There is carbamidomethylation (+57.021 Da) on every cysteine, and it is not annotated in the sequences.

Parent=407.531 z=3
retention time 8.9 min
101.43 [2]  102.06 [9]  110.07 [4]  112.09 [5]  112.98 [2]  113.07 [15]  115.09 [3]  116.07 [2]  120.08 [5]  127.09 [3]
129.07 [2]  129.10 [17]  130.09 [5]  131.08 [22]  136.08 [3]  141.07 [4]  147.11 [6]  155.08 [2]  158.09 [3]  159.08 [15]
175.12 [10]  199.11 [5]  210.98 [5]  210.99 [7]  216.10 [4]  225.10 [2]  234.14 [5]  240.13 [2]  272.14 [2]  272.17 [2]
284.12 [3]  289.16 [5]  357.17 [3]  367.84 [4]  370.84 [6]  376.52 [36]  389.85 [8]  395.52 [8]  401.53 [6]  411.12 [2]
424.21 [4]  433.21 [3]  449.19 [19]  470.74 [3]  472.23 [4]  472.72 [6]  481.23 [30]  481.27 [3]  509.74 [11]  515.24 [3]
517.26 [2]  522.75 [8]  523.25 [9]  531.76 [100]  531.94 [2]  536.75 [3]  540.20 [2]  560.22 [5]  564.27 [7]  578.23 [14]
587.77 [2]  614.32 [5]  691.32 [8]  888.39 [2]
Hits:
  GTTNRLECNR, 99%
Modified residues: only the fixed ones
Formula: C46H81N19O18S
Calculated mass: 1219.5728 Da
Cleavages seen: 8 of 9
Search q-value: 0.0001
Protein match: Fascin (LOC116297236, A0A6P8I187)
Precursor neutral mass: 1219.571 Da
Fragment ions: 175.12 -> y1 | 289.16 -> y2 | 449.19 -> y3 | 225.10 -> y3++ | 578.23 -> y4 | 691.32 -> y5 | 424.21 -> y6++ | 481.23 -> y7++ | 531.76 -> y8++ | 159.08 -> b2 | 158.09 -> y1-NH3 | 272.14 -> y2-NH3 | 560.22 -> y4-H2O | 472.23 -> y7-H2O++ | 472.72 -> y7-NH3++ | 522.75 -> y8-H2O++ | 523.25 -> y8-NH3++ | 141.07 -> b2-H2O | 131.08 -> a2 | 401.53 -> precursor-H2O+++ | 216.10 -> internal TN | 102.06 -> imm E | 112.09 -> imm R-NH3

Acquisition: The material is from Actinia fragacea. Experimental condition: material: nematocysts; extract: SDT buffer protein extract, trypsin digest. Proteins were digested with trypsin. The peptides were measured on Q Exactive HF.